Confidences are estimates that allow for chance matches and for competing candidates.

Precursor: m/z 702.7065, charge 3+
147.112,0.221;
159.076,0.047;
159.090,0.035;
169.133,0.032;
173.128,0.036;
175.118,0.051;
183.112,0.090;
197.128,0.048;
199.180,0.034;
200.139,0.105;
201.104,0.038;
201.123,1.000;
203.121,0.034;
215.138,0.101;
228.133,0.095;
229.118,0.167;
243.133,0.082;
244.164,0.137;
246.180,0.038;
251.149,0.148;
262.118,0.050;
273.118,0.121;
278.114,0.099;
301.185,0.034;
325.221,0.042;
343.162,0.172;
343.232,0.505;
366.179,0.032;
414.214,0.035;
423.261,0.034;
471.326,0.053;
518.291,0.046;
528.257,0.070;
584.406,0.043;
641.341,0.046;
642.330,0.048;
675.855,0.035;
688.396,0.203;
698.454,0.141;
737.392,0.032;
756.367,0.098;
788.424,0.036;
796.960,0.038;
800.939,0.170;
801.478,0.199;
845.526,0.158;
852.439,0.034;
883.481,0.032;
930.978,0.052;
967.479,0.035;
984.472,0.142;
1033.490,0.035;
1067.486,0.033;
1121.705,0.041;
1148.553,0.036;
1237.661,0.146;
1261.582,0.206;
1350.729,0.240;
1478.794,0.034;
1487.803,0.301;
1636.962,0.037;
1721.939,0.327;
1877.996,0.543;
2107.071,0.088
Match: N(+0.98)LNYLHLDYNFNLKPVK [moderate, 80%]; NLN(+0.98)YLHLDYNFNLKPVK [very weak, 20%]
Localization is not certain.
Labelled peaks (first sequence): {"y1": 147.11, "y2": 246.18, "y3": 343.23, "y4": 471.33, "y5": 584.41, "y6": 698.45, "y7": 845.53, "y7++": 423.26, "y10": 1237.66, "y11": 1350.73, "y12": 1487.80, "y13++": 800.94, "y15": 1878.00, "b2": 229.12, "b3": 343.16, "b6": 756.37, "b8": 984.47, "b10": 1261.58, "b15++": 930.98, "y3-H2O": 325.22, "b7-NH3": 852.44, "a2": 201.12, "internal PV-CO": 169.13, "internal PV": 197.13, "internal LN-CO": 200.14, "internal LN": 228.13, "internal LH": 251.15, "internal NF": 262.12, "internal NY": 278.11, "internal HLD": 366.18, "internal YLH": 414.21, "internal NYLH": 528.26}

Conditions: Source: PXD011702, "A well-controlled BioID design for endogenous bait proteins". The sample under study is from Homo sapiens. Recorded for this sample: strain: HCT116; material: cells; treatment: doxorubicin and biotin; dose: doxorubicin 1 µM; biotin 50 µM; time: 24 h; medium: McCoy's 5A with dialyzed FBS; extract: streptavidin enrichment of biotinylated proteins. Digestion: trypsin. Acquisition instrument: Q Exactive. Processing: isotope clusters collapsed and converted to charge 1; other peaks left as measured.